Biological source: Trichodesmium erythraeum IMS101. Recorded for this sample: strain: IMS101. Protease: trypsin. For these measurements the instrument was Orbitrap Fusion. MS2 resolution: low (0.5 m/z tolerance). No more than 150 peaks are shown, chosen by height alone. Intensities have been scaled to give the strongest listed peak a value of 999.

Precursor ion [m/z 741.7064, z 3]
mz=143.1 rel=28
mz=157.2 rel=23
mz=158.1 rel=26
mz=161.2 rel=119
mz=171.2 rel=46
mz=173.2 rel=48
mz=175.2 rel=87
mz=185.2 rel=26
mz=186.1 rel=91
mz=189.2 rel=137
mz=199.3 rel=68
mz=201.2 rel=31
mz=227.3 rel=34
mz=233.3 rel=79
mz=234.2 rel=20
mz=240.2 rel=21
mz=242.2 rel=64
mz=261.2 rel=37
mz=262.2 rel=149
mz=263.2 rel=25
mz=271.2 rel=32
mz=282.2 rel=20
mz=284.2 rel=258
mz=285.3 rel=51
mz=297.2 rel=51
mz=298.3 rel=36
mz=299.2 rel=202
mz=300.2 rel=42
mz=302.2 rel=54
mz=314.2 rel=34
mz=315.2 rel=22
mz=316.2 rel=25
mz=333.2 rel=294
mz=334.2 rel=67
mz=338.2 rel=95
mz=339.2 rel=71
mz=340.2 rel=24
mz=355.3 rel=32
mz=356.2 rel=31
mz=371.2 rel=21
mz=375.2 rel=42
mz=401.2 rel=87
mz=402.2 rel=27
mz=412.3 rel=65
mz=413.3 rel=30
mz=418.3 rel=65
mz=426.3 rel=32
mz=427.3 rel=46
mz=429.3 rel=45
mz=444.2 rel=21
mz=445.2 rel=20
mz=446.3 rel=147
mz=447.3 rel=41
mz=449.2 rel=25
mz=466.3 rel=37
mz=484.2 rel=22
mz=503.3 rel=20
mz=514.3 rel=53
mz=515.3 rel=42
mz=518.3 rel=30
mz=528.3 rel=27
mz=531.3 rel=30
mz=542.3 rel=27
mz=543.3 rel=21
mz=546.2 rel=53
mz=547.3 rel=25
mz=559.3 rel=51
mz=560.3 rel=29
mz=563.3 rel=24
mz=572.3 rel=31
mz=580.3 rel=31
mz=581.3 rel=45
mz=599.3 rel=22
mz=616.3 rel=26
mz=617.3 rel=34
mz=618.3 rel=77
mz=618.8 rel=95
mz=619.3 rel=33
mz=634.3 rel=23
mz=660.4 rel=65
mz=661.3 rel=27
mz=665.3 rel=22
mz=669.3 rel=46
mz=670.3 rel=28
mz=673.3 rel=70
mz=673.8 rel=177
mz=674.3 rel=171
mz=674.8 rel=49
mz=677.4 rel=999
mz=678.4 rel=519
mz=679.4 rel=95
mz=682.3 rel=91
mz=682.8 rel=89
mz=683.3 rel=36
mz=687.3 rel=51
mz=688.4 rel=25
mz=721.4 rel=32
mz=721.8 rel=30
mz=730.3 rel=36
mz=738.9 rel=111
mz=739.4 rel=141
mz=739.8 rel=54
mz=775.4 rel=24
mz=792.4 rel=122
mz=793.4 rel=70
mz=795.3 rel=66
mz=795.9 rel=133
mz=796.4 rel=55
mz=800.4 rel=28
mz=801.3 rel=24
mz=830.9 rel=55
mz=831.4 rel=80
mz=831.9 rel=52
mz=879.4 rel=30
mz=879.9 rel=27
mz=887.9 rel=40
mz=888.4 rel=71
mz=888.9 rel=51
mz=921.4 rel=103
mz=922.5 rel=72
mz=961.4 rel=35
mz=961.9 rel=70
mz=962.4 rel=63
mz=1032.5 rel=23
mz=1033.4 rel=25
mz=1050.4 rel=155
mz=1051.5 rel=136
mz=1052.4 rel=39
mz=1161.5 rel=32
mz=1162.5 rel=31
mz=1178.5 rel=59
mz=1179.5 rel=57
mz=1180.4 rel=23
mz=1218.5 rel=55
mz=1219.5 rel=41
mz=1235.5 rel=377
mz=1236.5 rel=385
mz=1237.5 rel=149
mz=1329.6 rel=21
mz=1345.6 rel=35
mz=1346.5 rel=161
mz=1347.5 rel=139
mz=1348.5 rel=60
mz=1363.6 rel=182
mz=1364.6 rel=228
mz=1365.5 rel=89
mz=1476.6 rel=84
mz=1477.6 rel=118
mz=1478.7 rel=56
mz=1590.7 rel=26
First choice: TSIFNALIQGQEEDPNKYR (99%)
Modifications: none
Formula: C97H151N27O33
Calculated monoisotopic mass: 2222.0968 Da
Error: +0.3 ppm
Matched intensity: 41%
Cleavages seen: 17 of 18
Organism: Trichodesmium erythraeum
Stretches of unproven order: T1-S2
Fragment matches: y1 (175.2); y2 (338.2); y3 (466.3); y4 (580.3); y5 (677.4); y6 (792.4); y7 (921.4); y8 (1050.4); y9 (1178.5); y10 (1235.5); y10++ (618.3); y11 (1363.6); y11++ (682.3); y12 (1476.6); y12++ (739.4); y13++ (795.9); y14++ (830.9); y15++ (887.9); y16++ (961.4); b2 (189.2); b3 (302.2); b6 (634.3); y5-NH3 (660.4); y6-NH3 (775.4); y8-H2O (1032.5); y8-NH3 (1033.4); b3-H2O (284.2); b5-NH3 (546.2); b6-H2O (616.3); a2 (161.2); y11-NH3++ or y11-H2O++ (673.8); b5-NH3 isotope (547.3); y5-NH3 isotope (661.3); y5 isotope (678.4); y6 isotope (793.4); y7 isotope (922.5)